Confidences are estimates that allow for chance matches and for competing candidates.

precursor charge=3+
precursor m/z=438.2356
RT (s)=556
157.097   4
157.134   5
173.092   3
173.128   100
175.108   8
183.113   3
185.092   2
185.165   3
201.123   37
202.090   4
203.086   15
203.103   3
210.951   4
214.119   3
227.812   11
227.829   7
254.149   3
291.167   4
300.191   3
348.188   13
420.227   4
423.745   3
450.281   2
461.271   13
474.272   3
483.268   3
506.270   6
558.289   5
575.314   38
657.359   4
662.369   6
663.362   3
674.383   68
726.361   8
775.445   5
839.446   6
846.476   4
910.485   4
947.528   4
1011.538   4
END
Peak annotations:
y3: 450.281
y5: 726.361
y6: 839.446
y6^2: 420.227
y7: 910.485
y8: 1011.538
y8^2: 506.270
b2: 203.103
y6-64: 775.445
y8-64: 947.528
y8-64^2: 474.272
b2-18: 185.092
a2: 175.108
First choice: TTVTAIEM[Oxidation]FRK
P(correct): 90%
Next best: none close
Mods: oxidation on M8 | Explained intensity: 14% | Cleavages seen: 6 of 10 | Neutral mass: 1311.685 Da | Residues the ladder does not order: E7-M8, F9-K11

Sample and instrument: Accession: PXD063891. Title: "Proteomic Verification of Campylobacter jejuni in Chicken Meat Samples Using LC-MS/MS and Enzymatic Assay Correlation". Protease for the digest: trypsin. What were the spectra measured on? Orbitrap Exploris 240.